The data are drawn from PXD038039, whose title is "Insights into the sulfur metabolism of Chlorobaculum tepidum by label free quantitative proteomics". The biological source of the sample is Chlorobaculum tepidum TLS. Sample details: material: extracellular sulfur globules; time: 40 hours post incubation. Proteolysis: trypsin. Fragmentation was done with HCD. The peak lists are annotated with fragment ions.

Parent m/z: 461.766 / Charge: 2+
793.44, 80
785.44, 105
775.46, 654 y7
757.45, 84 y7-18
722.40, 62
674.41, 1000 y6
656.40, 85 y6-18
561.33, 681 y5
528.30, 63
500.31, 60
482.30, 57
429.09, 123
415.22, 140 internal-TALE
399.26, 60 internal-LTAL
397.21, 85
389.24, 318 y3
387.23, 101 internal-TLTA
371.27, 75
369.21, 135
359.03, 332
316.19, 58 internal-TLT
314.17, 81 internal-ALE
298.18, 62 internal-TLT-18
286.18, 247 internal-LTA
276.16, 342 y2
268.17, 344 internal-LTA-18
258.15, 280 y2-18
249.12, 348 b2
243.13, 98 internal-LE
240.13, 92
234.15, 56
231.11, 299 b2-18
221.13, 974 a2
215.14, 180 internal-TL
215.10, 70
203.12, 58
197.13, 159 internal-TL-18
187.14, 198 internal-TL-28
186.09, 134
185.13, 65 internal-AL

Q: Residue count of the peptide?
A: It contains 8 residues.

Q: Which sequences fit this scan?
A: FTLTALEK (firm, 99%)

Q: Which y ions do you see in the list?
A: y2, y3, y5, y6 and y7.

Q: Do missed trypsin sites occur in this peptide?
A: No missed cleavages.

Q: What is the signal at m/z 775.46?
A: Assignment for m/z 775.46: y7, i.e. the last 7 residues (TLTALEK), charge 1+.

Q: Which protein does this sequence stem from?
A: Hydrogenase/sulfur reductase, gamma subunit (hydG-2, Q8KD07), residues 218 to 225.